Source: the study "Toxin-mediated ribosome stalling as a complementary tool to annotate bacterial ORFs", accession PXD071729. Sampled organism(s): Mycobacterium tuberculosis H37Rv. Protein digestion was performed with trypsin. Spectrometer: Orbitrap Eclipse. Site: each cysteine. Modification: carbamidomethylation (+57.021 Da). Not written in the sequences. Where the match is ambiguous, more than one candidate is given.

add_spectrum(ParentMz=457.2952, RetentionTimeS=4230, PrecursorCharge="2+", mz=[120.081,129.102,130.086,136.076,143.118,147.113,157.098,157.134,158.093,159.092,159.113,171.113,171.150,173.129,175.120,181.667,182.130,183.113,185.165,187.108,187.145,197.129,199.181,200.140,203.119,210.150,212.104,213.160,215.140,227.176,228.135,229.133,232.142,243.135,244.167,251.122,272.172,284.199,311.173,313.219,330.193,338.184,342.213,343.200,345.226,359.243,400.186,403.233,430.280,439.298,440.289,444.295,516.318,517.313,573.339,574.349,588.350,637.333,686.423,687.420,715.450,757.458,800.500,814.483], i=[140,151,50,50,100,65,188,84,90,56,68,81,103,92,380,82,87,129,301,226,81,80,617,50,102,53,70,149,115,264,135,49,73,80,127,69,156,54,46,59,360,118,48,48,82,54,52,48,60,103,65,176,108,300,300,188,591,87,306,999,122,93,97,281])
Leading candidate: LLVASALAR
ID confidence: 0.99
Modifications: none | Error: +0.2 ppm | Protein: Transcription-repair-coupling factor (mfd, P9WMQ5) | Residues: 50-58 | Species: Mycobacterium tuberculosis | Precursor neutral mass: 912.576 Da | Residues the ladder does not order: L7-A8
Matched peaks: 175.12: y1 +R, 359.24: y3 +LA, 430.28: y4 +A, 517.31: y5 +S, 588.35: y6 +A, 687.42: y7 +V, 800.50: y8 +L, 227.18: b2 +LL, 158.09: y1-NH3, 229.13: y2-NH3, 342.21: y3-NH3, 199.18: a2, 284.20: int LVA, 343.20: int ASAL